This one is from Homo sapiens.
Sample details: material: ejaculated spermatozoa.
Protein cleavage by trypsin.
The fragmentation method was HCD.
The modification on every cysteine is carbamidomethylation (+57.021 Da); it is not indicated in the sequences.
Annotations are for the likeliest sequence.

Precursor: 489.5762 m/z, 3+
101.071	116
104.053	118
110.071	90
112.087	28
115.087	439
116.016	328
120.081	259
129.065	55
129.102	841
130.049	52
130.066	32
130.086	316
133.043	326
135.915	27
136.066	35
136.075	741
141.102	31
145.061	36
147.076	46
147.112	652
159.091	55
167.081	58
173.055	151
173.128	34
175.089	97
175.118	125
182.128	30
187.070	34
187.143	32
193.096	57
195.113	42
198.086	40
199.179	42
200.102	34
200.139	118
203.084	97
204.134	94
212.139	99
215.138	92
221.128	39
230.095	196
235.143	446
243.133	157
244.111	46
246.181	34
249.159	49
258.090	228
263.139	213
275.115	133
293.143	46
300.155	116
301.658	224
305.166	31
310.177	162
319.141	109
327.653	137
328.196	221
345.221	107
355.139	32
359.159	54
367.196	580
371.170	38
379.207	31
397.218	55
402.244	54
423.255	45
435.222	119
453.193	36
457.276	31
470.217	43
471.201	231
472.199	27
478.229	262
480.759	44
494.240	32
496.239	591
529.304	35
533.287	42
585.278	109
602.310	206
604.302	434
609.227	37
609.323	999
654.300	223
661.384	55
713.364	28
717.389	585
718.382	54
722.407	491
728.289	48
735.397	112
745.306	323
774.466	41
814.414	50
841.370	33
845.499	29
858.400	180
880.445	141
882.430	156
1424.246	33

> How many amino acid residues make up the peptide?
The peptide has 12 residues.

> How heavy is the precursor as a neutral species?
1465.707 Da, found by subtracting 1.00728 from the m/z and multiplying the difference by 3.

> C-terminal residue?
It is lysine (K).

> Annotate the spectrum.
147.112: y1; 310.177: y2; 367.196: y3; 496.239: y4; 609.323: y5; 305.166: y5++; 722.407: y6; 882.430: y7; 200.139: b2; 328.196: b3; 585.278: b5; 293.143: b5++; 745.306: b6; 858.400: b7; 129.102: y1-H2O; 130.086: y1-NH3; 147.076: y2-NH3++; 478.229: y4-H2O; 182.128: b2-H2O; 470.217: b4-H2O; 471.201: b4-NH3; 728.289: b6-NH3; 841.370: b7-NH3; 187.070: EG internal; 200.102: AQ internal; 215.138: LE-CO internal; 230.095: CP-CO internal; 243.133: LE internal; 258.090: CP internal; 300.155: LEG internal; 101.071: immonium Q; 133.043: immonium C(cam); 136.075: immonium Y

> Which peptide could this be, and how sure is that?
KAQCPCILEGYK (0.99)

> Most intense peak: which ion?
m/z: 609.323 | Ion: y5 | Description: the last 5 residues (LEGYK), charge 1+

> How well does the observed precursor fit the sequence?
Referenced to the computed m/z of 489.5759, the error is +0.7 ppm.

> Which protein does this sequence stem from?
Mucin-6 (MUC6, Q6W4X9), residues 718 to 729.